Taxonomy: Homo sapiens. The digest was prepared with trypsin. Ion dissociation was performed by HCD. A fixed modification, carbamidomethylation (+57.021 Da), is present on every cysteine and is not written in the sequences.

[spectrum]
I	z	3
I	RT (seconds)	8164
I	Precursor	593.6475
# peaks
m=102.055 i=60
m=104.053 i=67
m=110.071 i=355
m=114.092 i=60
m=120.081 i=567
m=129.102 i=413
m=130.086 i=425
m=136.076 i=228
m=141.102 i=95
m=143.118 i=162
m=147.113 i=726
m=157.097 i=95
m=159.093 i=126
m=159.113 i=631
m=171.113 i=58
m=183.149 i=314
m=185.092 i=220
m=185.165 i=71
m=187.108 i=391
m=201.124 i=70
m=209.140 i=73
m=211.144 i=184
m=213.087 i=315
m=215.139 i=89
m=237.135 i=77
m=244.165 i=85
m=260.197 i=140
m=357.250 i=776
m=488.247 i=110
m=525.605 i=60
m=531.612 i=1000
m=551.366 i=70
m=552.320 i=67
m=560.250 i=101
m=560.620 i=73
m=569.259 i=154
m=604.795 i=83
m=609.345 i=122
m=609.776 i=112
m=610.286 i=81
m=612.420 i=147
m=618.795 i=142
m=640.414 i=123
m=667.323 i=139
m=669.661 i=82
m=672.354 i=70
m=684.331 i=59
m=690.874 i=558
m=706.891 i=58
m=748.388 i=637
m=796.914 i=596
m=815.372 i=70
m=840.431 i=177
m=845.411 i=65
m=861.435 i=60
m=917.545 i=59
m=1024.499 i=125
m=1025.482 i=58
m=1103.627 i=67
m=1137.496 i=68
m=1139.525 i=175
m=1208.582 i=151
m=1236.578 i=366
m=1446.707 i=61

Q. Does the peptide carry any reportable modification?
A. No, none.

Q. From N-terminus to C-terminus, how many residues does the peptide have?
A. Length: 15 residues.

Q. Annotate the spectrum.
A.
y1 147.113
y2 260.197
y3 357.250
y9 1103.627
y9++ 552.320
y10++ 609.345
y11++ 690.874
y12++ 748.388
y13++ 796.914
y13+++ 531.612
y14++ 840.431
y14+++ 560.620
b2 187.108
y1-H2O 129.102
y1-NH3 130.086
a2 159.113
internal-SP-CO 157.097
internal-PL-CO 183.149
internal-SP 185.092
internal-TV 201.124
internal-PL 211.144
internal-PD 213.087
imm(F) 120.081
imm(Y) 136.076
imm(W) 159.093

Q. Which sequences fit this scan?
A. VSPDYNWFRGTVPLK
Conf.: high